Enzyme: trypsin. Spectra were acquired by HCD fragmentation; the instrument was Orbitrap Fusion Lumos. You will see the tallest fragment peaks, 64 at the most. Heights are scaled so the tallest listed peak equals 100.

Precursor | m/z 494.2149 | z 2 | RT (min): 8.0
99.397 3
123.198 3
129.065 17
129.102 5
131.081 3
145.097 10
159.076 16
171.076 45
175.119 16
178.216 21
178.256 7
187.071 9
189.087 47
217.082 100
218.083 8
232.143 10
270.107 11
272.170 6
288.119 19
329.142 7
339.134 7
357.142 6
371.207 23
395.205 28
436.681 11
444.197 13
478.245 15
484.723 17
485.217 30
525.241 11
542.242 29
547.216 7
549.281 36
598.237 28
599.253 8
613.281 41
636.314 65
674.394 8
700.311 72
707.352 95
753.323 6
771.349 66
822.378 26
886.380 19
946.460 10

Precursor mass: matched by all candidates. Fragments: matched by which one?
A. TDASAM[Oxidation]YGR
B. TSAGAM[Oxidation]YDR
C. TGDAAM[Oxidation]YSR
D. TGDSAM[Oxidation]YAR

The answer is A.

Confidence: high
Annotation: 131.081 (int AS-CO), 159.076 (int AS), 175.119 (y(1)), 187.071 (int DA), 189.087 (a(2)), 217.082 (b(2)), 218.083 (b(2) M+1), 232.143 (y(2)), 270.107 (b(3)-H2O), 288.119 (b(3)), 357.142 (b(4)-H2O), 395.205 (y(3)), 478.245 (y(4)-CH4SO), 485.217 (precursor-H2O^2), 542.242 (y(4)), 549.281 (y(5)-CH4SO), 613.281 (y(5)), 636.314 (y(6)-CH4SO), 700.311 (y(6)), 707.352 (y(7)-CH4SO), 753.323 (y(7)-H2O), 771.349 (y(7)), 822.378 (y(8)-CH4SO), 886.380 (y(8))